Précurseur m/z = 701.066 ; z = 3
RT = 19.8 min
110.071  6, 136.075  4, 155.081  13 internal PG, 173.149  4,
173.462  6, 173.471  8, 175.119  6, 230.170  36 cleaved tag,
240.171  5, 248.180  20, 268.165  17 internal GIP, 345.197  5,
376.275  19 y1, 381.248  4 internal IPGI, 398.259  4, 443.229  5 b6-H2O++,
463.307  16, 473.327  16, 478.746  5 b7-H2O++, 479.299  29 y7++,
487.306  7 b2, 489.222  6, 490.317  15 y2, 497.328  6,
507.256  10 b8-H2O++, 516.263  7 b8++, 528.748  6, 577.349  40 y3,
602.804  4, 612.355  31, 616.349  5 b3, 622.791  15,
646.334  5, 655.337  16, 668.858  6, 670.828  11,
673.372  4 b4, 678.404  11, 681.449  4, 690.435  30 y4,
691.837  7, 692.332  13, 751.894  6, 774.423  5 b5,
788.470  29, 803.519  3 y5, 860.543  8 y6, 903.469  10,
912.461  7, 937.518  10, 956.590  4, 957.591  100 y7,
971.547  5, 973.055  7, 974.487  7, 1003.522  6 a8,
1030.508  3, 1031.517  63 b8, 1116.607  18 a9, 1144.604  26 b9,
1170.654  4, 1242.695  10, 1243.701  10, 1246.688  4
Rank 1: K[+229.1629]EEGTEAGIPGIISNK[+229.1629], probability 99%
Molecular formula: C86[13C]8H159N21[15N]2O30 | Explained intensity: 57% | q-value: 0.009 | Protein: nitric oxide dioxygenase (CTHT_0019520, G0S336) | Measured neutral mass: 2100.176 Da | Residues the ladder does not order: K1-E2, E6-G8

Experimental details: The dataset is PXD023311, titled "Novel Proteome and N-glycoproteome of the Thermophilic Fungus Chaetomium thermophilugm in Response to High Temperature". Organism: Thermochaetoides thermophila. The sample: strain: CGMCC 3.17990; material: mycelium; medium: CCM medium; time: 3 days growth; temperature: 30, 50 and 55 °C mixed in one TMT set; fraction: 12. Digestion of the proteins employed trypsin. These are HCD spectra acquired on Q Exactive Plus.